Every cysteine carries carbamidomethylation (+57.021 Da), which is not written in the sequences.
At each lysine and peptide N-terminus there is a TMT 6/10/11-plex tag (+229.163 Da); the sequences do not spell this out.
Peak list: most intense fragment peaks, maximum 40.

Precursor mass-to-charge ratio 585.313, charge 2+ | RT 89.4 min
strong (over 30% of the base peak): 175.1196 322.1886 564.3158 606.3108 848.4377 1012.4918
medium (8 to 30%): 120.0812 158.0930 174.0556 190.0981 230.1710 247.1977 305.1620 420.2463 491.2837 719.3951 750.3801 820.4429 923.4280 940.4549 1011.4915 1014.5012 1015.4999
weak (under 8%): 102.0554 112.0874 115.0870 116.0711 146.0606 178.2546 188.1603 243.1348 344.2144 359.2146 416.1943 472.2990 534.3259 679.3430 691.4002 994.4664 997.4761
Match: W[+3.9949]ADLEFR (90%)
Molecular formula: C51[13C]4H81N12[15N]O15 | Matched intensity: 69% | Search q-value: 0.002 | Protein: Glycine--tRNA ligase beta subunit (glyS, B8FUJ0) | Protein positions: 149-155 | Organism: Desulfitobacterium hafniense | Precursor neutral mass: 1168.611 Da
Explained peaks: {"102.0554": "imm(E)", "112.0874": "imm(R-NH3)", "120.0812": "imm(F)", "158.0930": "y1-NH3", "175.1196": "y1", "230.1710": "tag ion", "243.1348": "int. LE", "305.1620": "y2-NH3", "322.1886": "y2", "420.2463": "b1", "491.2837": "b2", "564.3158": "y4", "606.3108": "b3", "679.3430": "y5", "691.4002": "a4", "719.3951": "b4", "750.3801": "y6", "820.4429": "a5", "848.4377": "b5"}

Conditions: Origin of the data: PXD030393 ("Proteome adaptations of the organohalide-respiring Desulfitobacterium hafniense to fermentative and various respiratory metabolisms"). In terms of species, the sample is from Desulfitobacterium hafniense DCB-2. The sample: strain: DCB-2; material: cells; extract: OFF-Gel peptide fraction; fraction: 01. Digestion was done with trypsin. The peptide ions were fragmented by HCD; the mass spectrometer was Orbitrap Fusion Lumos.